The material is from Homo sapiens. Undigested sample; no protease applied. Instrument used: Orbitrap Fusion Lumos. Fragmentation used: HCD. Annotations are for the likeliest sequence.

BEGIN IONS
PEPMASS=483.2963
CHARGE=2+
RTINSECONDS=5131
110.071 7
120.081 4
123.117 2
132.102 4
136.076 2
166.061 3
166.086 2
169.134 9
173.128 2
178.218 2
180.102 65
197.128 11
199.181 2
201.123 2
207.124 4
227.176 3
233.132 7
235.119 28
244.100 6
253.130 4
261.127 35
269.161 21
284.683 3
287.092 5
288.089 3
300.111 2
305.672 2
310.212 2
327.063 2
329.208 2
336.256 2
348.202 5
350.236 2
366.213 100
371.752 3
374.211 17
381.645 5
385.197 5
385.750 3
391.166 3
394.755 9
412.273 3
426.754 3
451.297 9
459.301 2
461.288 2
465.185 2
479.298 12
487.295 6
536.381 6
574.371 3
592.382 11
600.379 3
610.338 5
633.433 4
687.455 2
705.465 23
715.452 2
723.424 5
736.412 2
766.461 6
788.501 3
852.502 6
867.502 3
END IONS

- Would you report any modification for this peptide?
  Yes. To report: oxidation on M2.

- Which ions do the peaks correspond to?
  132.10 (y1) | 269.16 (y2) | 366.21 (y3) | 479.30 (y4) | 592.38 (y5) | 705.47 (y6) | 852.50 (y7) | 426.75 (y7²⁺) | 261.13 (b2) | 374.21 (b3) | 487.30 (b4) | 600.38 (b5) | 348.20 (y3-H2O) | 461.29 (y4-H2O) | 788.50 (y7-CH4SO) | 394.76 (y7-CH4SO²⁺) | 197.13 (b2-CH4SO) | 310.21 (b3-CH4SO) | 536.38 (b5-CH4SO) | 633.43 (b6-CH4SO) | 233.13 (a2) | 459.30 (a4) | 451.30 (prec-CH4SO²⁺) | 199.18 (int LL-CO) | 207.12 (int PH-CO) | 227.18 (int LL) | 235.12 (int PH) | 110.07 (immonium H)

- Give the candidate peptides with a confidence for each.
  LM[Oxidation]LLIPHI (0.99)

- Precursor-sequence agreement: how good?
  Using the theoretical m/z of 483.2963, one obtains an error of +0.1 ppm.

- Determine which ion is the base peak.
  m/z 366.213: y3, the last 3 residues (PHI), charge 1+.

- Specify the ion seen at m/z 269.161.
  The peak at m/z 269.161 is the ion y2, which here means the last 2 residues (HI), charge 1+.

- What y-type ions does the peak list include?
  y1, y2, y3, y4, y5, y6 and y7.